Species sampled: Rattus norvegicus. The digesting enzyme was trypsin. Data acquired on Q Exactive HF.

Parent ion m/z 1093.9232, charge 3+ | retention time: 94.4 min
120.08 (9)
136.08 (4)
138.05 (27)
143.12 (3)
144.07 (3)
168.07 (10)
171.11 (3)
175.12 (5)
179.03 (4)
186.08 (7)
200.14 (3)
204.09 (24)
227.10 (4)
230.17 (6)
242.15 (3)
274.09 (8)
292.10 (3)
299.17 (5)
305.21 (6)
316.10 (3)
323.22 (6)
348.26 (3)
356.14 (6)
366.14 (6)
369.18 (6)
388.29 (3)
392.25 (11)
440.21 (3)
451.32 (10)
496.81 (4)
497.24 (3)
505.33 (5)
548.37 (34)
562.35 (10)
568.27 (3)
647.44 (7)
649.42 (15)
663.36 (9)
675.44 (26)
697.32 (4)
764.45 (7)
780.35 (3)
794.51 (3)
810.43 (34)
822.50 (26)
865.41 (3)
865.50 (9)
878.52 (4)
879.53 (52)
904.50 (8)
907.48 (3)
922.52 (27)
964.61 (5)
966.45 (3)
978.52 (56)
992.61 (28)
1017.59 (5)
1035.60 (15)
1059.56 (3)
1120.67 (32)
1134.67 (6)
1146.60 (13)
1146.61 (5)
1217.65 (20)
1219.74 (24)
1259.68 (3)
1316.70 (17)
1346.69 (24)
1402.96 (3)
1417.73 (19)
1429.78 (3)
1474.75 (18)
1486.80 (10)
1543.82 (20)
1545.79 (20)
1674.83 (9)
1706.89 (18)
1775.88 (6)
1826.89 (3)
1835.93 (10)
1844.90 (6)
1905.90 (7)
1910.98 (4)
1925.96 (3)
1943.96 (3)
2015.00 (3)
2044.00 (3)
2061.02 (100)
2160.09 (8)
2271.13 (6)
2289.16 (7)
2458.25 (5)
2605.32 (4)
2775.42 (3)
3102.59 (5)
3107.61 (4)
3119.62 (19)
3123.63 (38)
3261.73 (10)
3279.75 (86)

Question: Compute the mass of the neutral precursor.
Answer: 3278.748 Da, found by subtracting 1.00728 from the m/z and multiplying the difference by 3.

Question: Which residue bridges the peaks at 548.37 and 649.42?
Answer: The two peaks differ by 101.05; this matches threonine (T), residue mass 101.05.

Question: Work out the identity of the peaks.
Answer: 120.08: F immonium; 305.21: tag ion; 369.18: internal PAAE; 440.21: internal PAAEA; 451.32: y1; 497.24: internal PAAEAG; 548.37: y2; 649.42: y3; 663.36: b3; 764.45: y4; 810.43: b4; 865.50: y5; 904.50: y6-H2O; 907.48: b5; 922.52: y6; 978.52: b6; 1017.59: y7-H2O; 1035.60: y7; 1134.67: y8; 1146.61: b8; 1217.65: b9; 1346.69: b10; 1417.73: b11; 1474.75: b12; 1545.79: b13; 1674.83: b14; 1775.88: b15; 1844.90: b16-H2O; 1943.96: b17-H2O; 2015.00: b18-H2O; 3279.75: precursor

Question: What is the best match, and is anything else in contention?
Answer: (+304.21)-TQEFPAPAAEAGAETSVALVLGTDTPK(+304.21) (near certain, 99%)

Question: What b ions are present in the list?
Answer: b3, b4, b5, b6, b8, b9, b10, b11, b12, b13, b14 and b15.

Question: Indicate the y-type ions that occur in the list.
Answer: y1, y2, y3, y4, y5, y6, y7 and y8.